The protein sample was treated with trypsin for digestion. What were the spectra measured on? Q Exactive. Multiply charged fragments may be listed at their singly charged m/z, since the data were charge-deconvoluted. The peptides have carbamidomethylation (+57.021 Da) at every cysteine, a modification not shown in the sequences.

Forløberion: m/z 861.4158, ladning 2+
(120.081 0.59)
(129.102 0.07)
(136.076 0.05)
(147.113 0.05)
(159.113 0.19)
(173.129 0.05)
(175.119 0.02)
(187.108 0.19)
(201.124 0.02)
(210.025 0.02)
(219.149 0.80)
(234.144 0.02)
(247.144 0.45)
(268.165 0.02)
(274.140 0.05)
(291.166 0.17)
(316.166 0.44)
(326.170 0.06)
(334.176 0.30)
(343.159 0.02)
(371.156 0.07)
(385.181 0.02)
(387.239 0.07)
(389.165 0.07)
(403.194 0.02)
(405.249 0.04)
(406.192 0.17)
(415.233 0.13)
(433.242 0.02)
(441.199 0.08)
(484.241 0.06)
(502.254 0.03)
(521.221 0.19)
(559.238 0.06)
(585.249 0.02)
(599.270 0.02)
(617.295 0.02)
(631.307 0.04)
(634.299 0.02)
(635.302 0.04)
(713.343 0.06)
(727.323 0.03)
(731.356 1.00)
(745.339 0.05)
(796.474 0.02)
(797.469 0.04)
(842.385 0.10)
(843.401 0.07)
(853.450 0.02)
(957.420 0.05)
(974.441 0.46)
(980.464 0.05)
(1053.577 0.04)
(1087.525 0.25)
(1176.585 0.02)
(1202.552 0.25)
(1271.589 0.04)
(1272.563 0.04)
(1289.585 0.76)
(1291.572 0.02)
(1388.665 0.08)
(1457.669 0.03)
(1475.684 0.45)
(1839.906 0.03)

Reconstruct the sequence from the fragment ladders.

The precursor is at m/z 861.4158, its charge is 2+, and its neutral mass is 1720.817 Da.

The y series goes from the C-terminus, and its starting value is water plus a proton (19.018):
y1 147.113: +128.095 = K
y2 234.144: +87.031 = S
y3 291.166: +57.022 = G
y4 406.192: +115.026 = D
y5 521.221: +115.029 = D
y6 634.299: +113.078 = L/I
y7 731.356: +97.057 = P
y9 974.441: +243.085 = possibly D + Q, or E + N, or G + W (order not shown)
y10 1087.525: +113.084 = L/I
y11 1202.552: +115.027 = D
y12 1289.585: +87.033 = S
y? 1475.684: +186.099 = possibly W, or S + V (order not shown)
Subtracting the last y ion from MH+: 246.14 = possibly F + V (order not shown)

Start at 1.007 (a proton) and follow the b series from the N-terminus:
b2 247.144: +246.137 = possibly F + V (order not shown)
b3 334.176: +87.032 = S
b4 433.242: +99.066 = V
b6 635.302: +202.060 = possibly A + M, or D + S (order not shown)

These steps get as far as <246.137>SVSDL<243.085>PLDDGSK, leaving the gaps open. L stands for leucine or isoleucine, which have the same mass.

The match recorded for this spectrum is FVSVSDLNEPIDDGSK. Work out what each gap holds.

FV accounts for the 246.137 gap (calc. 246.137).
NE accounts for the 243.085 gap (calc. 243.086).
Total: 1720.816 Da calculated, 1720.817 Da from the precursor.

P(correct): 0.99
Fragment matches: 147.11 y(1), 234.14 y(2), 291.17 y(3), 406.19 y(4), 521.22 y(5), 634.30 y(6), 731.36 y(7), 974.44 y(9), 1087.53 y(10), 1202.55 y(11), 1289.59 y(12), 1475.68 y(14), 247.14 b(2), 334.18 b(3), 433.24 b(4), 635.30 b(6), 129.10 y(1)-H2O, 274.14 y(3)-NH3, 389.17 y(4)-NH3, 713.34 y(7)-H2O, 842.39 y(8)-H2O, 957.42 y(9)-NH3, 1272.56 y(12)-NH3, 1457.67 y(14)-H2O, 316.17 b(3)-H2O, 415.23 b(4)-H2O, 617.30 b(6)-H2O, 219.15 a(2), 405.25 a(4), 159.11 int. VS-CO, 187.11 int. VS, 326.17 int. PID, 343.16 int. DLN, 441.20 int. PIDD, 585.25 int. PIDDGS, 120.08 imm F